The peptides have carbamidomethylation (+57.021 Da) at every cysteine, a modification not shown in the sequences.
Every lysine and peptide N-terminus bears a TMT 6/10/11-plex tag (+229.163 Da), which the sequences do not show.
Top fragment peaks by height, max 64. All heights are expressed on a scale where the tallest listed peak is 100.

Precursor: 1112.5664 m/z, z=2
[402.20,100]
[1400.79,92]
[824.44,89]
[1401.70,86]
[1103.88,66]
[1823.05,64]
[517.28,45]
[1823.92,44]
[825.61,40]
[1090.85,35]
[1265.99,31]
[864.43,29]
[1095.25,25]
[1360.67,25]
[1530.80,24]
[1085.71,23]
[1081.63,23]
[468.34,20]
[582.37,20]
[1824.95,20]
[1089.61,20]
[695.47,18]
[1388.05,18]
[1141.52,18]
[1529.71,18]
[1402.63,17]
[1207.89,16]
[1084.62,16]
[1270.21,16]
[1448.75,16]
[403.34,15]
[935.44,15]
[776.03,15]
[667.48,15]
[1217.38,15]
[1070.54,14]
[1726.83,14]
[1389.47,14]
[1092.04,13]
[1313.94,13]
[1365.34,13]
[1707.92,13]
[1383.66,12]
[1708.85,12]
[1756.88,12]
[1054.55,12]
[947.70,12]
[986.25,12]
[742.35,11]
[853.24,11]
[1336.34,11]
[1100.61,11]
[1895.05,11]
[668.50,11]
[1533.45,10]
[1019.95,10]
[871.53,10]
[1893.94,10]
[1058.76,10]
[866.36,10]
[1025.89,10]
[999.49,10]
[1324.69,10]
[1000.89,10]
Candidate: THNLEPYFESFIN[+0.9840]NLR
Confidence: 95%
Also possible: none
Modified residues: deamidation on N13
Molecular formula: C99[13C]4H151N24[15N]O30
Calculated monoisotopic mass: 2223.1163 Da
Mass error: +0.9 ppm
Cleavages seen: 9 of 15
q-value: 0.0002
Protein: Keratin, type II cytoskeletal 1 (KRT1, P04264)
Location: 224-239
Species: Homo sapiens
Neutral mass: 2223.118 Da
Residues the ladder does not order: P6-Y7, F8-E9, S10-I12, N14-R16
Peak labels:
ion	m/z
y(3)	402.20
y(4)	517.28
y(7)	864.43
y(11)	1400.79
y(12)	1529.71
y(14)	1756.88
y(15)	1893.94
y(15)(2+)	947.70
b(2)	468.34
b(3)	582.37
b(4)	695.47
b(5)	824.44
b(7)	1084.62
b(9)	1360.67
b(12)	1707.92
b(13)	1823.05
y(11)-17	1383.66
a(4)	667.48
parent-18(2+)	1103.88
y(3) M+1	403.34
b(5) M+1	825.61
y(11) M+1	1401.70
b(12) M+1	1708.85
b(13) M+1	1823.92
y(15) M+1	1895.05

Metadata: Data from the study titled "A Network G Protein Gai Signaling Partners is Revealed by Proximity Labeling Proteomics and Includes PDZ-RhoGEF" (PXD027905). Sample species: Homo sapiens. Cleaved with trypsin. MS2 spectra: CID, acquired on Orbitrap Fusion. Fragment m/z values are accurate only to about 0.5.